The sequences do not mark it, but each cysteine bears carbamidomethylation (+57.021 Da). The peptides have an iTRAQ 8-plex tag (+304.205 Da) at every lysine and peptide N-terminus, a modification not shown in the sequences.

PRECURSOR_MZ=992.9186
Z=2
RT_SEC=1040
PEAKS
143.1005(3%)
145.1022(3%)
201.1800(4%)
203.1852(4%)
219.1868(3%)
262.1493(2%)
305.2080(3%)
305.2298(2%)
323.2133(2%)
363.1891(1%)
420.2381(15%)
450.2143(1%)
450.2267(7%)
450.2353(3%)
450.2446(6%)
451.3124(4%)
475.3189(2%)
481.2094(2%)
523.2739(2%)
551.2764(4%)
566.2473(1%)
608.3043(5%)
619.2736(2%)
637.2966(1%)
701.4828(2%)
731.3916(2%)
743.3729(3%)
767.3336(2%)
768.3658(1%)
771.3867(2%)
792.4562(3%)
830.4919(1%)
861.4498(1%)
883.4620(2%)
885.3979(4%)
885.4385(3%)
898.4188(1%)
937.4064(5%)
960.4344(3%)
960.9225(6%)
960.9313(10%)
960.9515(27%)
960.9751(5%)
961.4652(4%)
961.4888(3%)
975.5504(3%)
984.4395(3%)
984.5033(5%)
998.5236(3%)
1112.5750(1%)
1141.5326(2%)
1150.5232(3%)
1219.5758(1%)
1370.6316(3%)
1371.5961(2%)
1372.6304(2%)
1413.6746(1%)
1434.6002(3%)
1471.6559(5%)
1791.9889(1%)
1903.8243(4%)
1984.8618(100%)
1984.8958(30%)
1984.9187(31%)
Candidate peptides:
#1 DMGYNVSM(ox)MADSTSR (0.85)
Modified residues: oxidation on M8
Calculated monoisotopic mass: 1983.8643 Da
Share of listed intensity explained: 42%
Bonds covered: 7 of 14
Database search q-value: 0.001
Source protein: V-type proton ATPase catalytic subunit A (Ahy_A04g021649, A0A445DLJ6)
Residues: 426-440
Species: Arachis hypogaea
Neutral mass: 1983.823 Da
Order not shown by the fragments: Y4-N5, V6-M8, M9-D11, S12-T13, S14-R15
Labelled peaks: 262.15 = y2; 420.24 = b1; 450.23 = y4; 551.28 = b2; 608.30 = b3; 619.27 = y6-NH3; 767.33 = y7; 885.40 = b5; 960.93 = p-CH4SO^2+; 984.44 = p-NH3^2+; 1434.60 = y13; 1984.86 = p

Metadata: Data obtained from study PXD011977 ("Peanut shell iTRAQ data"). Taxonomy: Arachis hypogaea. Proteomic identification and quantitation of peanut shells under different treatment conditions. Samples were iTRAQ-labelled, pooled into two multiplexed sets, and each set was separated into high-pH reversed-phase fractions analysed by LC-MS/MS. Experimental condition: run type: fraction series; material: shell; extract: high-pH reversed-phase peptide fraction; itraq channels: mixed treatment conditions. The protease used was trypsin. MS instrument: TripleTOF 5600.